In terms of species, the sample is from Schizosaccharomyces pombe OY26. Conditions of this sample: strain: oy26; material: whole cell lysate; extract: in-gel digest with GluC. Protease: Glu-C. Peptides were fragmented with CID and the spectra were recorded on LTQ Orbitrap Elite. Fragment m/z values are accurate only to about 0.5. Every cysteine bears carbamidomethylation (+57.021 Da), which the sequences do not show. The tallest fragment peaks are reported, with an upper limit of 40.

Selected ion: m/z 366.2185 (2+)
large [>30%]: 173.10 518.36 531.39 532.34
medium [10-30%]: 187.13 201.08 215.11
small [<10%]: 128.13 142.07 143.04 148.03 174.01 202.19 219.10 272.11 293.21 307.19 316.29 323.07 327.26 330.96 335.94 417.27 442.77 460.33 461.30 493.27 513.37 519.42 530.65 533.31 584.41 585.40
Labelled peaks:
y1: 148.03
y2: 219.10
y4: 460.33
y5: 531.39
b6: 584.41
a2: 173.10
b2 or y2-H2O: 201.08
y4 M+1: 461.30
y5 M+1: 532.34
Best candidate: SLAKLAE (confidence 0.99)
Modified residues: none | Monoisotopic mass: 730.4225 Da | Precursor error: -0.1 ppm | Cleavages seen: 4 of 6 | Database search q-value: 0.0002 | Source protein: 4-nitrophenylphosphatase (pho2, Q00472) | Protein positions: 290-296 | Species: Schizosaccharomyces pombe | Precursor neutral mass: 730.422 Da | Stretches of unproven order: S1-L2, K4-L5